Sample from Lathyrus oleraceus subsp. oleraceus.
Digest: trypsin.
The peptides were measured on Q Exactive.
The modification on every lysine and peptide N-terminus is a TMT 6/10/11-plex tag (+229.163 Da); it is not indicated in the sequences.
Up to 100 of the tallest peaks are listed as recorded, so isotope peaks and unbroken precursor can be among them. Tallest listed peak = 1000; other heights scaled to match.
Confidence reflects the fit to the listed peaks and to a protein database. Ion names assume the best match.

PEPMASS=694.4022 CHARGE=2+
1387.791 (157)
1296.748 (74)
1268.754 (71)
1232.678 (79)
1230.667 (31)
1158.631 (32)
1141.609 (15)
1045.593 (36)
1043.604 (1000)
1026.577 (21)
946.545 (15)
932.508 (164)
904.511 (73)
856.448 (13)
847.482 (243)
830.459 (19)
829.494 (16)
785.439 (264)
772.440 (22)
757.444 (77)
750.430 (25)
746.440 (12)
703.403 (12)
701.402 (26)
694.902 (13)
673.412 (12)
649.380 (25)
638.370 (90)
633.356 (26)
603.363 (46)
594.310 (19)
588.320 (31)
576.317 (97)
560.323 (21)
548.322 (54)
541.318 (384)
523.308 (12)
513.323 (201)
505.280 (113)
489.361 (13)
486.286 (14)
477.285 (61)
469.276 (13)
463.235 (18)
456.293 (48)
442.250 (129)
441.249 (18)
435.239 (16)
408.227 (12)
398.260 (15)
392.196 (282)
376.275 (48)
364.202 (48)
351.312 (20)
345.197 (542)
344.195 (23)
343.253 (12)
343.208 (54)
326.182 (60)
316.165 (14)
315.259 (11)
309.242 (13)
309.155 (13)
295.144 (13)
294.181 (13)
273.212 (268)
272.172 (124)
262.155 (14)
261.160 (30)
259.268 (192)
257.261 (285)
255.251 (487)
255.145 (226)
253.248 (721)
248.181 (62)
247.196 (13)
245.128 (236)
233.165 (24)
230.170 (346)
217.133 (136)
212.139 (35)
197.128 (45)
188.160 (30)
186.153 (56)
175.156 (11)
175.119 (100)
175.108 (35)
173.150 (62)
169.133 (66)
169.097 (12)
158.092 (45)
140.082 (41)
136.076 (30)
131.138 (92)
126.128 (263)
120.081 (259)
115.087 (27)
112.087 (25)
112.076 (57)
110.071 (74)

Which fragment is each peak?
112.087 [imm. R-NH3]; 120.081 [imm. F]; 126.128 [tag reporter]; 131.138 [tag reporter]; 158.092 [y(1)-NH3]; 169.097 [AP internal]; 169.133 [PV-CO internal]; 175.119 [y(1)]; 197.128 [PV internal]; 217.133 [PF-CO internal]; 230.170 [whole tag]; 233.165 [FL-CO internal]; 245.128 [PF internal]; 255.145 [y(2)-NH3]; 261.160 [FL internal]; 272.172 [y(2)]; 294.181 [PVP internal]; 295.144 [FF internal]; 326.182 [y(3)-NH3]; 343.208 [y(3)]; 344.195 [VPF internal]; 345.197 [b(1)]; 392.196 [PFF internal]; 408.227 [FFL internal]; 441.249 [PVPF internal]; 442.250 [b(2)]; 456.293 [y(4)]; 505.280 [PFFL internal]; 513.323 [a(3)]; 523.308 [b(3)-H2O]; 541.318 [b(3)]; 576.317 [PFFLA internal]; 588.320 [PVPFF internal]; 603.363 [y(5)]; 638.370 [b(4)]; 701.402 [PVPFFL internal]; 750.430 [y(6)]; 757.444 [a(5)]; 785.439 [b(5)]; 830.459 [y(7)-NH3]; 847.482 [y(7)]; 904.511 [a(6)]; 932.508 [b(6)]; 946.545 [y(8)]; 1026.577 [y(9)-NH3]; 1043.604 [y(9)]; 1045.593 [b(7)]; 1387.791 [precursor]

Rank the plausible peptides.
DPVPFFLAPR
Confidence in the match: 99%
Lower-ranked matches: -

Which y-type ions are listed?
y1, y2, y3, y4, y5, y6, y7, y8 and y9.